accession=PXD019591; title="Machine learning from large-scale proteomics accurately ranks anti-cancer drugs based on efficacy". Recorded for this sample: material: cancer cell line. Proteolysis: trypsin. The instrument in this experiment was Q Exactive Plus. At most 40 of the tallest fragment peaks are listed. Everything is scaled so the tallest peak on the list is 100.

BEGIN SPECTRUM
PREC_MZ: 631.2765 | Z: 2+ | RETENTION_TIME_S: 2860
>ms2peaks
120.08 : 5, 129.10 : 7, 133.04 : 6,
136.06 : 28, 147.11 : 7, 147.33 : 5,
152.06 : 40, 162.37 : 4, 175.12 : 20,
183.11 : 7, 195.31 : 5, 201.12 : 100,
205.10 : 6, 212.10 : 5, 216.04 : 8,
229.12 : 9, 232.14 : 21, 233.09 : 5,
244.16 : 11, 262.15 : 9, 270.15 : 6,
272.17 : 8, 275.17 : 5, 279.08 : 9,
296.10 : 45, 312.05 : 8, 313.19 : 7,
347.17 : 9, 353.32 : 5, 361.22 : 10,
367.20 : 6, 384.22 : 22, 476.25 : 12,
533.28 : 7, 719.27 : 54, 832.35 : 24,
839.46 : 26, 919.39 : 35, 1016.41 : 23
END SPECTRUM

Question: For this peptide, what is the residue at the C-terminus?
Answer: Residue: arginine (R).

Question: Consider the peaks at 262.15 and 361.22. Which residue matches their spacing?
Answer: Gap: 99.07 | Match: valine (V) | Residue mass: 99.07

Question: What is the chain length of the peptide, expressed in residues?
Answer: Number of residues: 10.

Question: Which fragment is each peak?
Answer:
175.12 y1
262.15 y2
361.22 y3
476.25 y4
719.27 y5
832.35 y6
919.39 y7
229.12 b2
1016.41 y8-NH3
201.12 a2
216.04 immonium Y(ph)

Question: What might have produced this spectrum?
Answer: DINSLY(ph)DVSR - 99%

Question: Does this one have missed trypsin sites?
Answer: None present.

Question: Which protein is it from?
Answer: 1-phosphatidylinositol 4,5-bisphosphate phosphodiesterase gamma-2 (PLCG2, P16885), residues 748 to 757.